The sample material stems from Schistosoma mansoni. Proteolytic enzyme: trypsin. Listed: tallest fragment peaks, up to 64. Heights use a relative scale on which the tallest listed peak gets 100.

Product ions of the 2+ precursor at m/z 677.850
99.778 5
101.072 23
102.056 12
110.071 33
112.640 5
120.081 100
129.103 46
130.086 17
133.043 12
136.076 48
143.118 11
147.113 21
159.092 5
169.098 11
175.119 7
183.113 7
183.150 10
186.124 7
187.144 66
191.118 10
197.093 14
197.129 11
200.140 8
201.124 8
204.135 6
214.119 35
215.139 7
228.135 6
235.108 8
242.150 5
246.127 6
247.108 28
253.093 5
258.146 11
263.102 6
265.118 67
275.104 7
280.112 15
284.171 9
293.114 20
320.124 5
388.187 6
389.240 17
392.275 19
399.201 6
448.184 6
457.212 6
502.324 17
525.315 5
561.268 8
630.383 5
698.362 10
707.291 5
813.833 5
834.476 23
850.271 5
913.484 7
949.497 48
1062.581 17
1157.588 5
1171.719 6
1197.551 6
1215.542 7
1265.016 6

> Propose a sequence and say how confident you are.
* EYIDGFQLLEK 0.99

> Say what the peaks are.
101.072 is Q immonium | 102.056 is a1 | 120.081 is F immonium | 129.103 is y1-H2O | 130.086 is y1-NH3 | 136.076 is Y immonium | 147.113 is y1 | 242.150 is internal QL | 258.146 is y2-H2O | 265.118 is a2 | 275.104 is b2-H2O | 293.114 is b2 | 320.124 is internal DGF | 388.187 is b3-H2O | 389.240 is y3 | 448.184 is internal DGFQ | 502.324 is y4 | 630.383 is y5 | 834.476 is y7 | 949.497 is y8 | 1062.581 is y9

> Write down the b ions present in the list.
b2.